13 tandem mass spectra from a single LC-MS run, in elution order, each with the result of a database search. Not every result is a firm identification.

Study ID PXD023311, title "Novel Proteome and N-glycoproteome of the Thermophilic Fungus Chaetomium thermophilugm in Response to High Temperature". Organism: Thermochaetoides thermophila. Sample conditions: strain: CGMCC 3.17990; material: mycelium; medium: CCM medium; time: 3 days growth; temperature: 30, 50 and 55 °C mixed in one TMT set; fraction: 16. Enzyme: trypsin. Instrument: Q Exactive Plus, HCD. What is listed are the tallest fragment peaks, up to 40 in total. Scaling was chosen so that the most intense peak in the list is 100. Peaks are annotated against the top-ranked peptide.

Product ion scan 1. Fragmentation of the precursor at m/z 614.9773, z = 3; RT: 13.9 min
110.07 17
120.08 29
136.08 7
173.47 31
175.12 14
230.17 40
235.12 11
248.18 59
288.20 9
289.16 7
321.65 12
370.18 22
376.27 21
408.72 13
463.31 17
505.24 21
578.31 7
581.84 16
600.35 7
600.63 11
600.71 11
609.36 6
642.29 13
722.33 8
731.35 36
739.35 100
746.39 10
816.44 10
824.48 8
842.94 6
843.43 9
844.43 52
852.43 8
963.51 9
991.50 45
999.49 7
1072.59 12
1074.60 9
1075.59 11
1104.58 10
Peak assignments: y1 +R 175.12, y2 +N 289.16, y4 +SE 505.24, y5 +H 642.29, y5^2 321.65, y6 +P 739.35, y6^2 370.18, y7 +I 852.43, y8 +F 999.49, b6 731.35, b7 +I 844.43, b8 +F 991.50, b9 +I 1104.58, a7 816.44, a8 963.51, PH internal 235.12, immonium H 110.07, immonium F 120.08, cleaved tag 230.17
Suggested sequence: [TMT6plex]-GASD[Carbamidomethyl]GGIFIPHSENR (prob. 65%)

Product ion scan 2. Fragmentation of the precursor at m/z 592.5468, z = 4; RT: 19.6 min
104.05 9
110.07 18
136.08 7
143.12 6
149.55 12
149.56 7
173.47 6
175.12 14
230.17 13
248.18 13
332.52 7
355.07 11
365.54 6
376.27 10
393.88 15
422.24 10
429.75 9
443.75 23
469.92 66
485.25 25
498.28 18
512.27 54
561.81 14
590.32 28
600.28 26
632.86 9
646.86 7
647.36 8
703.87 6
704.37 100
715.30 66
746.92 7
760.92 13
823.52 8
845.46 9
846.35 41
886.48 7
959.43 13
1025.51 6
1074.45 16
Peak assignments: y1 +R 175.12, y3 +YF 485.25, y4 +D 600.28, y5 +D 715.30, y6 +M 846.35, y7 +L 959.43, y8 +D 1074.45, b5 886.48, b5^2 443.75, b6^2 +H 512.27, b7^2 +V 561.81, b8^2 +G 590.32, b8^3 393.88, b9^2 +I 646.86, b10^2 +D 704.37, b10^3 469.92, b11^2 +L 760.92, immonium M 104.05, immonium H 110.07, immonium Y 136.08, cleaved tag 230.17, b9^2 M+1 647.36
Suggested sequence: [TMT6plex]-ERPHHHVGIDLMDDYFR via the M+1 peak (prob. 99%)
Modifications: a TMT 6/10/11-plex tag on the N-terminus
Molecular formula: C102[13C]4H157N30[15N]O29S
Theoretical neutral mass: 2365.1589 Da
Backbone bonds with an ion: 11 of 16
Source protein: PDZ GRASP-type domain-containing protein (CTHT_0067440, G0SGT0)
Protein positions: 279-295
Residues whose order the peaks leave open: E1-H5, Y15-F16

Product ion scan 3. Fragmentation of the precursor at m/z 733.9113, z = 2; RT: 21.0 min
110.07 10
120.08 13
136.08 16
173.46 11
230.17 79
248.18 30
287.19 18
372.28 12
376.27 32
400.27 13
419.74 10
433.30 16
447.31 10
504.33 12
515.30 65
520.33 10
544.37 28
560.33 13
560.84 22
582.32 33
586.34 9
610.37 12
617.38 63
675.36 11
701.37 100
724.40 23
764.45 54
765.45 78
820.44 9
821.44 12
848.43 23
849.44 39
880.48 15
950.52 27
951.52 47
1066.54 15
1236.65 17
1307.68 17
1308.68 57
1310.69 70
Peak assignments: y1 +K[TMT6plex] 376.27, y2 +G 433.30, y3 +S 520.33, y4 +P 617.38, y5 +F 764.45, y7 +AD 950.52, b1 +[TMT6plex]-G 287.19, b2 +L 400.27, b3 +D 515.30, b4 +A 586.34, b5 +D 701.37, b6 +F 848.43, a2 372.28, a6 820.44, immonium F 120.08, cleaved tag 230.17, y5 M+1 765.45, a6 M+1 821.44, b6 M+1 849.44, y7 M+1 951.52
Suggested sequence: [TMT6plex]-GLDADFPSGK[TMT6plex] via the M+2 peak (prob. 99%)
Modifications: a TMT 6/10/11-plex tag on the N-terminus and a TMT 6/10/11-plex tag on K10
Molecular formula: C60[13C]8H107N13[15N]2O20
Theoretical neutral mass: 1463.8026 Da
Backbone bonds with an ion: 9 of 9
Source protein: Uncharacterized protein (CTHT_0009310, G0S0A3)
Protein positions: 151-160
Residues whose order the peaks leave open: none

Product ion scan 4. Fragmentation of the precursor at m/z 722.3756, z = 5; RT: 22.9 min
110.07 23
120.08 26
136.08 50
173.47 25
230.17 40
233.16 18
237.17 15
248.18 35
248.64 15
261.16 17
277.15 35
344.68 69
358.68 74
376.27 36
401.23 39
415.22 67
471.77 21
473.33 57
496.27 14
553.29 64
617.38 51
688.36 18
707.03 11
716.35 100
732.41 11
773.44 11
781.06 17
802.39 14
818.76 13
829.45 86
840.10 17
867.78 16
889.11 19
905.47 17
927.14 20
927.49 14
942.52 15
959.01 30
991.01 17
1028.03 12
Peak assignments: y1 +K[TMT6plex] 376.27, y2 +P 473.33, y2^2 237.17, y4 +GS 617.38, y5 +D 732.41, y12^2 905.47, y14^2 +GN 991.01, y18^3 802.39, y19^3 +I 840.10, y20^3 +F 889.11, b2 +[TMT6plex]-EH 496.27, b2^2 248.64, b3 +G 553.29, b3^2 277.15, b4 +Y 716.35, b4^2 358.68, b5^2 +I 415.22, b6 +L 942.52, b6^2 471.77, y14-CH4SO^2 959.01, a4 688.36, LF-CO internal 233.16, LF internal 261.16, immonium H 110.07, immonium F 120.08, immonium Y 136.08, cleaved tag 230.17
Suggested sequence: [TMT6plex]-EHGYILFITADHGNAEEM[Oxidation]K[TMT6plex]FPDGSPK[TMT6plex] via the M+1 peak (prob. 98%)
Modifications: a TMT 6/10/11-plex tag on the N-terminus, oxidation on M18, a TMT 6/10/11-plex tag on K19 and a TMT 6/10/11-plex tag on K26
Molecular formula: C154[13C]12H251N36[15N]3O48S
Theoretical neutral mass: 3605.8433 Da
Backbone bonds with an ion: 13 of 25
Source protein: 2,3-bisphosphoglycerate-independent phosphoglycerate mutase (CTHT_0016420, G0S293)
Protein positions: 438-463
Residues whose order the peaks leave open: E1-H2, T9-H12, G13-N14, A15-P21, G23-S24

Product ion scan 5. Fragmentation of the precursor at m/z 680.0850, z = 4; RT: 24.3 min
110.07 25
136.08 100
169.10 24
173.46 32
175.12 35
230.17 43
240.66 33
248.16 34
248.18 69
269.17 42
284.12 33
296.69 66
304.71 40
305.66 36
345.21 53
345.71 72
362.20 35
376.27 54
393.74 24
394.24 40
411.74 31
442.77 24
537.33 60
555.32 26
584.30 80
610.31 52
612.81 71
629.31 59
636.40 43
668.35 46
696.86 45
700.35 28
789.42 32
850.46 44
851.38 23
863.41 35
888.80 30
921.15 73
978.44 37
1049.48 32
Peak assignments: y1 +R 175.12, y4 +PYH[Carbamidomethyl] 629.31, y5 +A 700.35, y6 +Y 863.41, y7 +D 978.44, y8 +A 1049.48, b3 +[TMT6plex]-QDH 610.31, b3^2 305.66, b4^2 +I 362.20, b5^2 +V 411.74, b8^2 +MVD 584.30, b10^2 +PA 668.35, DPA internal 284.12, immonium H 110.07, immonium Y 136.08, cleaved tag 230.17
Suggested sequence: [TMT6plex]-QDHIVMVDPAVAYADYAPYH[Carbamidomethyl]R (prob. 70%)

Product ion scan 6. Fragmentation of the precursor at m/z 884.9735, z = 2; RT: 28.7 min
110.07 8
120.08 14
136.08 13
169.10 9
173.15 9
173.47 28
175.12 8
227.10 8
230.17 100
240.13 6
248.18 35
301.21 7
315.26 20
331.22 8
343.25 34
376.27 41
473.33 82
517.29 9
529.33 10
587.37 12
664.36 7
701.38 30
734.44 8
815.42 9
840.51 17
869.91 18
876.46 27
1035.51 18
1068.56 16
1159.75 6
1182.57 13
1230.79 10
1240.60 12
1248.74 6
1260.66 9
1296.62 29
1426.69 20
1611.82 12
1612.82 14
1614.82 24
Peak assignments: no assignments
Suggested sequence: no confident match

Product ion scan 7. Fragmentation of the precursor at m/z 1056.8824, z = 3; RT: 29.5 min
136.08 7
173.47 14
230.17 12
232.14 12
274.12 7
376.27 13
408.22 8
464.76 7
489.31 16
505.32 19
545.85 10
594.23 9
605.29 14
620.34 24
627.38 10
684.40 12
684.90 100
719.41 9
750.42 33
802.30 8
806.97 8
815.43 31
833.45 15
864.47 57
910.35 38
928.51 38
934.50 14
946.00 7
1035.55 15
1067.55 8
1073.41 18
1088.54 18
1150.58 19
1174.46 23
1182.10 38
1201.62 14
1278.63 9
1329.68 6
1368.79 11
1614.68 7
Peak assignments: no assignments
Suggested sequence: unidentified

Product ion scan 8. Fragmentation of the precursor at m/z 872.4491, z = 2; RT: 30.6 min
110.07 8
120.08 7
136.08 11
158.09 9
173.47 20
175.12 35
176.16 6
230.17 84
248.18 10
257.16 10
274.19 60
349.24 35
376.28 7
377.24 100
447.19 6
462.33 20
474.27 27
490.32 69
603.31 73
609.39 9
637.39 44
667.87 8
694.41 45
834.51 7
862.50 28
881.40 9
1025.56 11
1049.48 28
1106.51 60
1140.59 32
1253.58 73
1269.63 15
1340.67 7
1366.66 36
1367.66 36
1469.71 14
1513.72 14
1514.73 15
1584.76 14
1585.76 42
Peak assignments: y1 +R 175.12, y2 +V 274.19, y4 +AE 474.27, y5 +E 603.31, y7 +YD 881.40, y9 +PA 1049.48, y10 +G 1106.51, y11 +F 1253.58, y12 +I 1366.66, b1 +[TMT6plex]-F 377.24, b2 +I 490.32, b3 +F 637.39, b4 +G 694.41, b6 +PA 862.50, b7 +Y 1025.56, b8 +D 1140.59, b9 +E 1269.63, b10 +A 1340.67, b11 +E 1469.71, y1-NH3 158.09, y2-NH3 257.16, a1 349.24, a2 462.33, a3 609.39, a6 834.51, PAYD internal 447.19, immonium F 120.08, immonium Y 136.08, cleaved tag 230.17, y12 M+1 1367.66
Suggested sequence: [TMT6plex]-FIFGPAYDEAEVR via the M+1 peak (prob. 99%)
Modifications: a TMT 6/10/11-plex tag on the N-terminus
Molecular formula: C79[13C]4H120N17[15N]O23
Theoretical neutral mass: 1741.8878 Da
Backbone bonds with an ion: 11 of 12
Source protein: Uncharacterized protein (CTHT_0019620, G0S346)
Protein positions: 275-287
Residues whose order the peaks leave open: P5-A6

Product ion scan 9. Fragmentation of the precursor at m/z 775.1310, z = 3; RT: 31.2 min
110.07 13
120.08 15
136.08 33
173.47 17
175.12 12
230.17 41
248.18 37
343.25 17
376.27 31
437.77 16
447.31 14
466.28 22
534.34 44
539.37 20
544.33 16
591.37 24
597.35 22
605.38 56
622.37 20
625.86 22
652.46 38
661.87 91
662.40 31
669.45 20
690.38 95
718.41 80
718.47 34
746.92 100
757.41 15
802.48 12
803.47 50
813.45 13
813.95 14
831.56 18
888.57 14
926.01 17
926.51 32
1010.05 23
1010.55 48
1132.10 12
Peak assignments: y1 +K[TMT6plex] 376.27, y2 +A 447.31, y3 +S 534.34, y4 +A 605.38, y5 +I 718.47, b4^2 466.28, b6^2 +GV 544.33, b7^2 +Y 625.86, b8^2 +E 690.38, b9^2 +L 746.92, b10^2 +L 803.47, immonium Y 136.08, cleaved tag 230.17
Suggested sequence: [TMT6plex]-K[TMT6plex]TAD[Carbamidomethyl]GVYELLIASAK[TMT6plex] (prob. 35%); [TMT6plex]-K[TMT6plex]TADGVYE[Carbamidomethyl]LLIASAK[TMT6plex] (prob. 25%)
The peaks do not settle the modification site.

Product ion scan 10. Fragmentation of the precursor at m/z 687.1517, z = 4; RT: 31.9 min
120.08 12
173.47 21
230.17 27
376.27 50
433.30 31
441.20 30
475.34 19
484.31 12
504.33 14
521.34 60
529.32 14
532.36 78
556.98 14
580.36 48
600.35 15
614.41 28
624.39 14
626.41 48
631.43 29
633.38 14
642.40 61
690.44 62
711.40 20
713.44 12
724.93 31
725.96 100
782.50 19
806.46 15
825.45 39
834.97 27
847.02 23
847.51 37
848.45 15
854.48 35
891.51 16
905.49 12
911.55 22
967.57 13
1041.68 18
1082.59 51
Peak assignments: no assignments
Suggested sequence: no confident match

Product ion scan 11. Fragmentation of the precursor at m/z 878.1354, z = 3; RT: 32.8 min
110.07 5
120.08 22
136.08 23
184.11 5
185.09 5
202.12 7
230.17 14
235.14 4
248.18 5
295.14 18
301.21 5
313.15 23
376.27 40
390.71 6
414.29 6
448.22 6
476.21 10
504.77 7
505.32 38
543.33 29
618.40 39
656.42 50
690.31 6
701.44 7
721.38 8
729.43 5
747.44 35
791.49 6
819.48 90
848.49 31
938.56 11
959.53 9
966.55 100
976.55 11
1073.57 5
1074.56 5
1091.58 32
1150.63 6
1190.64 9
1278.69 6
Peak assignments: y1 +K[TMT6plex] 376.27, y2 +E 505.32, y3 +L 618.40, y4 +E 747.44, y5 +T 848.49, y6 +Q 976.55, y7 +D 1091.58, y8 +V 1190.64, b1 +[TMT6plex]-A 301.21, b2 +I 414.29, b3 +E 543.33, b4 +I 656.42, b5 +Y 819.48, b6 +F 966.55, b8 +PS 1150.63, b9 +Q 1278.69, y4-H2O 729.43, y6-NH3 959.53, y7-H2O 1073.57, y7-NH3 1074.56, a5 791.49, a6 938.56, PS internal 185.09, PSQ-H2O internal 295.14, PSQ internal 313.15, PSQY internal 476.21, PSQYVD internal 690.31, immonium F 120.08, immonium Y 136.08, cleaved tag 230.17
Suggested sequence: [TMT6plex]-AIEIYFPSQYVDQTELEK[TMT6plex] via the M+1 peak (prob. 99%)
Modifications: a TMT 6/10/11-plex tag on the N-terminus and a TMT 6/10/11-plex tag on K18
Molecular formula: C116[13C]8H189N23[15N]2O37
Theoretical neutral mass: 2630.3885 Da
Backbone bonds with an ion: 16 of 17
Source protein: Hydroxymethylglutaryl-CoA synthase (CTHT_0043740, G0S8X1)
Protein positions: 12-29
Residues whose order the peaks leave open: P7-S8

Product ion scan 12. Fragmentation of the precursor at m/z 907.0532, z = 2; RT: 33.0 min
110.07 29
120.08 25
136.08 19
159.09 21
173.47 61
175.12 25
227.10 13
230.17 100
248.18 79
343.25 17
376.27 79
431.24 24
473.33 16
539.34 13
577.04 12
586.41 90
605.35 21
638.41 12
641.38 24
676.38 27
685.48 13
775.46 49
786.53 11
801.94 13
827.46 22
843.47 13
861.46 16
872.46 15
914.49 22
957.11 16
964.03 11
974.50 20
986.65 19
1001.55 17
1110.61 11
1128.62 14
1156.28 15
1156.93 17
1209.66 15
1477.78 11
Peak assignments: y1 +K[TMT6plex] 376.27, y3 +PL 586.41, y4 +V 685.48, y5 +T 786.53, y7 +SI 986.65, b2 +[TMT6plex]-SN 431.24, b4 +PL 641.38, b5 +W 827.46, b6 +S 914.49, b8 +IT 1128.62, b8-H2O 1110.61, immonium W 159.09, cleaved tag 230.17
Suggested sequence: [TMT6plex]-SNPLWSITVPLK[TMT6plex] (prob. 99%)
Modifications: a TMT 6/10/11-plex tag on the N-terminus and a TMT 6/10/11-plex tag on K12
Molecular formula: C80[13C]8H143N17[15N]2O21
Theoretical neutral mass: 1812.0915 Da
Mass error: +0.2 ppm
Backbone bonds with an ion: 8 of 11
Source protein: Glucoamylase (CTHT_0002240, G0RZA2)
Protein positions: 610-621
Specificity: one end was not made by the enzyme
Residues whose order the peaks leave open: S1-N2, P3-L4, P10-L11

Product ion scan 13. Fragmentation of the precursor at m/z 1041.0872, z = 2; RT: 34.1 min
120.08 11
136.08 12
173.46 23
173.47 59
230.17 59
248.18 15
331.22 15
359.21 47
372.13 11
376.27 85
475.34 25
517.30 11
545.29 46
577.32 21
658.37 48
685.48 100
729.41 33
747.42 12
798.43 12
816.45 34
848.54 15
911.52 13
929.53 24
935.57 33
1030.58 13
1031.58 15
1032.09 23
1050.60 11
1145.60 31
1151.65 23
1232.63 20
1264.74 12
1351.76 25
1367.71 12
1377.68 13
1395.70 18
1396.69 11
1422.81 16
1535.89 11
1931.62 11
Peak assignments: y1 +K[TMT6plex] 376.27, y2 +V 475.34, y4 +PL 685.48, y5 +Y 848.54, y6 +S 935.57, y7 +D 1050.60, y8 +T 1151.65, y9 +L 1264.74, y10 +S 1351.76, y11 +A 1422.81, y12 +L 1535.89, b1 +[TMT6plex]-E 359.21, b2 +W 545.29, b3 +L 658.37, b4 +A 729.41, b5 +S 816.45, b6 +L 929.53, b7 +T 1030.58, b8 +D 1145.60, b9 +S 1232.63, b10 +Y 1395.70, b5-H2O 798.43, b6-H2O 911.52, b10-H2O 1377.68, a1 331.22, a2 517.30, a10 1367.71, parent-H2O^2 1031.58, parent-NH3^2 1032.09, immonium Y 136.08, cleaved tag 230.17
Suggested sequence: [TMT6plex]-EWLASLTDSYPLVK[TMT6plex] via the M+1 peak (prob. 99%)
Modifications: a TMT 6/10/11-plex tag on the N-terminus and a TMT 6/10/11-plex tag on K14
Molecular formula: C92[13C]8H156N18[15N]2O27
Theoretical neutral mass: 2079.1658 Da
Backbone bonds with an ion: 12 of 13
Source protein: Uncharacterized protein (CTHT_0002670, G0RZE4)
Protein positions: 233-246
Residues whose order the peaks leave open: P11-L12